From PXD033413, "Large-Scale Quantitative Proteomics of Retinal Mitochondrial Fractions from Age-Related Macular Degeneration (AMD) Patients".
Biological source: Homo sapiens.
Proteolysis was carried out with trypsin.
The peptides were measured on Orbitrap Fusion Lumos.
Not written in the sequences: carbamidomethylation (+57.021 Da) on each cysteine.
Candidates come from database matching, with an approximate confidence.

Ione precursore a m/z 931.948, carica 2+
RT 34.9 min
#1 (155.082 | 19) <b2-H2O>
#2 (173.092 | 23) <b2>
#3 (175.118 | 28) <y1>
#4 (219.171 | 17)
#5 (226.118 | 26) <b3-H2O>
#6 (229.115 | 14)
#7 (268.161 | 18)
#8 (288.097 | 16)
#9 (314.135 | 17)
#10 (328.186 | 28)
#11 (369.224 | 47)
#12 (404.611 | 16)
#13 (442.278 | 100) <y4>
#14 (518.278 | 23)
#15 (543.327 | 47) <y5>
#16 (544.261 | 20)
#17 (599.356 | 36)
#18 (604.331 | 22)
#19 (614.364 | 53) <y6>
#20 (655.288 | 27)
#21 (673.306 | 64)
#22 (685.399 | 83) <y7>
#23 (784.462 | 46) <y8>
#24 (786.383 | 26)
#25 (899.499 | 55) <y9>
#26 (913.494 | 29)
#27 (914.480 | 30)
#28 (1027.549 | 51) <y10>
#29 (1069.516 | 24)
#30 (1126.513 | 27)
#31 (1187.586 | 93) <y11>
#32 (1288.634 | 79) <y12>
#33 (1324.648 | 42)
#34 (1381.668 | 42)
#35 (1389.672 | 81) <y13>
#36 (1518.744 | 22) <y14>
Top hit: ATATETTCQDVAATPVAR 99%
Modifications: only the fixed ones
Theoretical neutral mass: 1861.8840 Da
Intensity explained: 58%
Bonds covered: 13 of 17
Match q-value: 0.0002
Protein's organism: Homo sapiens
Neutral mass: 1861.881 Da
Specificity: one end was not made by the enzyme
Order not shown by the fragments: A1-T2, A3-T4, P15-A17